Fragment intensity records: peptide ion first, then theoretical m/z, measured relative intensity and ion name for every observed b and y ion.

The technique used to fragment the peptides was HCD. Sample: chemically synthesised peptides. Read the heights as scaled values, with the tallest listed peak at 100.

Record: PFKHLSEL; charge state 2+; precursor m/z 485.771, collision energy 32
132.1019	74 = y1+
245.1284	39 = b2+
261.1445	12 = y2+
312.1868	11 = b5++
348.1765	17 = y3+
355.7029	21 = b6++
373.2234	48 = b3+
420.2242	80 = b7++
437.2451	12 = y7++
461.2606	7 = y4+
510.2823	23 = b4+
598.3195	68 = y5+
623.3664	37 = b5+
710.3984	28 = b6+
726.4145	84 = y6+
839.4410	34 = b7+
873.4828	100 = y7+

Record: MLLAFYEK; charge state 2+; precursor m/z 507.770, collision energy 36
147.1128	41 = y1+
245.1318	83 = b2+
276.1554	65 = y2+
358.2159	11 = b3+
439.2187	97 = y3+
586.2871	65 = y4+
657.3243	85 = y5+
770.4083	100 = y6+
883.4924	24 = y7+

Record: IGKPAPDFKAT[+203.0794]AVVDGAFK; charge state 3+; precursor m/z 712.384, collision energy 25
147.1128	7 = y1+
171.1128	3 = b2+
294.1812	9 = y2+
299.2078	52 = b3+
396.2605	3 = b4+
422.2398	28 = y4+
467.2976	17 = b5+
477.7740	15 = b9++
513.2925	19 = b10++
537.2667	7 = y5+
636.3351	13 = y6+
679.3774	45 = b7+
728.8878	13 = y12++
735.4036	16 = y7+
806.4407	16 = y8+
826.4457	10 = b8+
834.9276	10 = y14++
918.9725	100 = y16++
954.5407	7 = b9+
1011.5308	3 = y18++
1110.5677	2 = y9+

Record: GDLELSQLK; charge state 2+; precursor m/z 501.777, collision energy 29
147.1128	11 = y1+
173.0557	11 = b2+
260.1969	15 = y2+
286.1397	22 = b3+
388.2554	6 = y3+
415.1823	10 = b4+
415.7527	8 = y7++
475.2875	50 = y4+
528.2664	2 = b5+
588.3715	100 = y5+
717.4141	82 = y6+
830.4982	19 = y7+

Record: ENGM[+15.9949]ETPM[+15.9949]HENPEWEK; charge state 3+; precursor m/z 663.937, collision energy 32
147.1128	24 = y1+
244.0928	10 = b2+
276.1554	16 = y2+
301.1143	4 = b3+
344.6687	4 = y5++
462.2347	26 = y3+
534.7409	19 = y8++
591.2773	5 = y4+
608.2586	11 = y9++
656.7850	100 = y10++
688.3301	37 = y5+
707.3088	36 = y11++
771.8301	14 = y12++
802.3730	27 = y6+
845.3478	5 = y13++
873.8585	12 = y14++
931.4156	18 = y7+
1068.4745	20 = y8+
1215.5099	2 = y9+
1312.5626	8 = y10+

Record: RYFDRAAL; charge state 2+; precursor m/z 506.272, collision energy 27
132.1019	14 = y1+
203.1390	14 = y2+
369.6877	39 = b5++
405.2063	13 = b6++
430.2773	94 = y4+
440.7249	39 = b7++
545.3042	5 = y5+
582.2671	100 = b4+
692.3726	18 = y6+
855.4359	45 = y7+

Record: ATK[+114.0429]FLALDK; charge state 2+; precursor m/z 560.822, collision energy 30
147.1128	41 = y1+
173.0921	36 = b2+
262.1397	47 = y2+
375.2238	25 = y3+
415.2299	18 = b3+
430.2554	3 = b7++
446.2609	64 = y4+
474.7793	44 = y7++
525.3031	44 = y8++
559.3450	40 = y5+
562.2984	7 = b4+
675.3824	10 = b5+
706.4134	100 = y6+
746.4196	14 = b6+
859.5036	8 = b7+
948.5513	45 = y7+
974.5306	4 = b8+
1049.5990	3 = y8+

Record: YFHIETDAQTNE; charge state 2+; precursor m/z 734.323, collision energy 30
148.0604	22 = y1+
262.1034	78 = y2+
363.1510	33 = y3+
448.1979	89 = b3+
453.7032	12 = b7++
489.2218	32 = b8++
561.2820	43 = b4+
603.7749	11 = b10++
690.3246	52 = b5+
791.3723	25 = b6+
906.3992	82 = b7+
977.4363	100 = b8+
1105.4949	63 = b9+
1206.5426	27 = b10+

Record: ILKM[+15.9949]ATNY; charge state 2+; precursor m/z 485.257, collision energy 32
182.0812	95 = y1+
227.1754	49 = b2+
296.1241	28 = y2+
355.2704	16 = b3+
573.3429	16 = b5+
674.3906	16 = b6+
743.3392	100 = y6+
788.4335	15 = b7+
856.4233	57 = y7+

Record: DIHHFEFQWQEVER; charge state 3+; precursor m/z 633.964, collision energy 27
175.1190	13 = y1+
229.1183	6 = b2+
304.1616	11 = y2+
325.6559	1 = b5++
330.6692	6 = y5++
366.1772	8 = b3+
390.1772	22 = b6++
403.2299	27 = y3+
423.7089	15 = y6++
463.7114	28 = b7++
487.7382	3 = y7++
503.2361	16 = b4+
527.7407	64 = b8++
532.2725	81 = y4+
561.2723	4 = y8++
620.7803	29 = b9++
650.3045	13 = b5+
660.3311	88 = y5+
684.8096	12 = b10++
749.3309	8 = b11++
767.8573	4 = y11++
779.3471	46 = b6+
836.3868	8 = y12++
846.4105	100 = y6+
926.4155	38 = b7+
974.4690	10 = y7+
1054.4741	68 = b8+
1121.5375	5 = y8+
1240.5535	9 = b9+

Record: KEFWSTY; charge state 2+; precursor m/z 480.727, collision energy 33
182.0812	100 = y1+
258.1448	9 = b2+
283.1288	25 = y2+
370.1609	1 = y3+
405.2133	11 = b3+
556.2402	2 = y4+
591.2925	10 = b4+
678.3246	7 = b5+
779.3723	8 = b6+